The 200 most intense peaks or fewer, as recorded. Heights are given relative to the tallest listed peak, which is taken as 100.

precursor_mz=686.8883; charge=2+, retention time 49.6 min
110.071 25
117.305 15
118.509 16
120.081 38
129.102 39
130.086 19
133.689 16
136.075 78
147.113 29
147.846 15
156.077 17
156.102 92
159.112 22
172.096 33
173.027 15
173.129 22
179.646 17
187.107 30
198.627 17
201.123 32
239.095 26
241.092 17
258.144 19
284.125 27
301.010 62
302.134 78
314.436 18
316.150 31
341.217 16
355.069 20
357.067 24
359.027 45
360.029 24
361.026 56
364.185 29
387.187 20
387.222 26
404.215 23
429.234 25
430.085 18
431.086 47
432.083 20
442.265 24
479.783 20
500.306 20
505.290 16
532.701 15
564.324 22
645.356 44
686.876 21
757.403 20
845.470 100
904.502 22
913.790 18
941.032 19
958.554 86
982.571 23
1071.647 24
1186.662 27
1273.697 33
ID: VSDLLK[Lactyl]QLQEK
ID confidence: fairly high, 90%
Mods: lactylation on K6 | Chemical formula: C60H105N15O21 | Error: +0.8 ppm | Precursor neutral mass: 1371.762 Da | Order not shown by the fragments: Q7-L8, Q9-E10
Identified fragments:
845.470: y6+
958.554: y7+
302.134: b3+
645.356: y5+
129.102: y1-H2O+
1273.697: y10+
316.150: internal SDL
187.107: b2+
147.113: y1+
1186.662: y9+
284.125: b3-H2O+
429.234: internal SDLL
1071.647: y8+
442.265: internal LK[Lactyl]Q
404.215: y3+
159.112: a2+
387.187: y3-NH3+
479.783: y7++
258.144: y2-H2O+
130.086: y1-NH3+

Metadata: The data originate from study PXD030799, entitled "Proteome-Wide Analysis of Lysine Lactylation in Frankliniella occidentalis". This one is from Frankliniella sp. BIOUG14947-G11. Conditions of this sample: material: whole insect; extract: anti-lactyllysine immunoaffinity enrichment. Cleaved with trypsin. MS instrument: Q Exactive HF | fragmentation: HCD.